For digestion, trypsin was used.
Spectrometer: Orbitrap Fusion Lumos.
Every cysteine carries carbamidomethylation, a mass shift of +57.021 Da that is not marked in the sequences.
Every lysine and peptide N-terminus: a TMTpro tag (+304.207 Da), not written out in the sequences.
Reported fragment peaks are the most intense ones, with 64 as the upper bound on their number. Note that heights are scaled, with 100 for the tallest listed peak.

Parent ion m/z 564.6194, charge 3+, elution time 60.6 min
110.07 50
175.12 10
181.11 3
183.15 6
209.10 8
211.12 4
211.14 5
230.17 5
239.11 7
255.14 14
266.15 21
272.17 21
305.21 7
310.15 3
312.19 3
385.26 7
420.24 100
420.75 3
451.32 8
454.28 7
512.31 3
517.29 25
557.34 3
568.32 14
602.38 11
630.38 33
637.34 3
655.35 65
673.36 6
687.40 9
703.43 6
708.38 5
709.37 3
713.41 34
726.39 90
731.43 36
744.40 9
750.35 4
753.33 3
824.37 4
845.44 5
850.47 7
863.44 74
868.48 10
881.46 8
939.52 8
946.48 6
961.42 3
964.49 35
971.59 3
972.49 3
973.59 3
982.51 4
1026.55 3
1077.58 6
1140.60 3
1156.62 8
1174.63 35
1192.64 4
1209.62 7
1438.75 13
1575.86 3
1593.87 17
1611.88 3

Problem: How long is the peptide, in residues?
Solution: Its length is 12 residues.

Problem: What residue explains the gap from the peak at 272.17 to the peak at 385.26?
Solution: The difference is 113.09, which corresponds to leucine or isoleucine (L/I), residue mass 113.08.

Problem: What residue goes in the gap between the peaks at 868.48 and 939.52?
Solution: They sit 71.04 apart, and that matches alanine (A) (residue mass 71.04).

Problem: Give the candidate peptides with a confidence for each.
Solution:
1. DPLTHASNS[Phospho]LPR	confident

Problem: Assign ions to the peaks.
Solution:
110.07 → imm(H)
175.12 → y1
181.11 → int HA-CO
183.15 → int PL-CO
209.10 → int HA
211.12 → int TH-CO
211.14 → int PL
239.11 → int TH
255.14 → y2-NH3
272.17 → y2
305.21 → tag ion
310.15 → int THA
312.19 → int PLT
385.26 → y3
420.24 → b1
454.28 → y4-H3PO4
517.29 → b2
568.32 → y5-H3PO4
602.38 → a3
630.38 → b3
655.35 → y6-H3PO4
703.43 → a4
713.41 → b4-H2O
726.39 → y7-H3PO4
731.43 → b4
753.33 → y6
824.37 → y7
850.47 → b5-H2O
863.44 → y8-H3PO4
868.48 → b5
939.52 → b6
961.42 → y8
964.49 → y9-H3PO4
1026.55 → b7
1077.58 → y10-H3PO4
1140.60 → b8
1174.63 → y11-H3PO4
1209.62 → b9-H3PO4

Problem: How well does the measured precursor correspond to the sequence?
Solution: We calculate m/z 564.6194, so the error is 0.0 ppm.

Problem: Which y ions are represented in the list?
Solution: y1, y2, y3, y6, y7 and y8.

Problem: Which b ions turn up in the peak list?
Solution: b1, b2, b3, b4, b5, b6, b7 and b8.